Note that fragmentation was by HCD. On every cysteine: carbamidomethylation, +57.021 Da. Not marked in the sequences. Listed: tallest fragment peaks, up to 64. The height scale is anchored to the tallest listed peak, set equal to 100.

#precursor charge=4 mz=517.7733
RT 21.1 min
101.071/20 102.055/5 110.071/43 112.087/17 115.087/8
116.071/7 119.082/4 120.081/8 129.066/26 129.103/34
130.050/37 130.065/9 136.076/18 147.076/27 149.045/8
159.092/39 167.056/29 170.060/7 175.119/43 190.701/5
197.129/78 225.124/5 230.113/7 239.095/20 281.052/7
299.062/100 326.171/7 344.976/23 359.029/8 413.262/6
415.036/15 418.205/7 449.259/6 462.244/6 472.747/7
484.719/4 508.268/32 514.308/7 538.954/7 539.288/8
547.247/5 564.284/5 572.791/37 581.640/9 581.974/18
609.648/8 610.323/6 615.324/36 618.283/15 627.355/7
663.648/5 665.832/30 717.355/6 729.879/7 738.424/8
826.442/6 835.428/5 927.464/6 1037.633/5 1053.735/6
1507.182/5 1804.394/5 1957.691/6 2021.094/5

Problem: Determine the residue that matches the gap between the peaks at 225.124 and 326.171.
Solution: The distance between the peaks is 101.047, which fits the residue mass of threonine (T), 101.048.

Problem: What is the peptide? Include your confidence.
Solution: [Gln->pyro-Glu]-QITQRKWEAARVAEQDR (99%)

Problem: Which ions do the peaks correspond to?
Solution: 197.129 a2, 175.119 y1, 159.092 imm(W), 572.791 y10^2, 615.324 y15^3, 508.268 y9^2, 665.832 y11^2, 101.071 imm(Q), 581.974 y14^3+i, 112.087 imm(R-NH3), 618.283 y5, 581.640 y14^3, 738.424 b6, 539.288 y13^3+i, 418.205 y3, 729.879 y12^2, 326.171 b3, 514.308 TQRK internal, 538.954 y13^3, 472.747 y8^2, 717.355 y6, 610.323 b5, 927.464 y8-NH3, 413.262 QRK internal, 102.055 imm(E), 225.124 b2, 564.284 y10-NH3^2, 547.247 y4

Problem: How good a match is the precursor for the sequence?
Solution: theoretical_mz=517.7725; error=+1.5 ppm.

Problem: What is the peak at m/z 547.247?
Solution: Ion y4 is the peak at m/z 547.247: the last 4 residues (EQDR), charge 1+.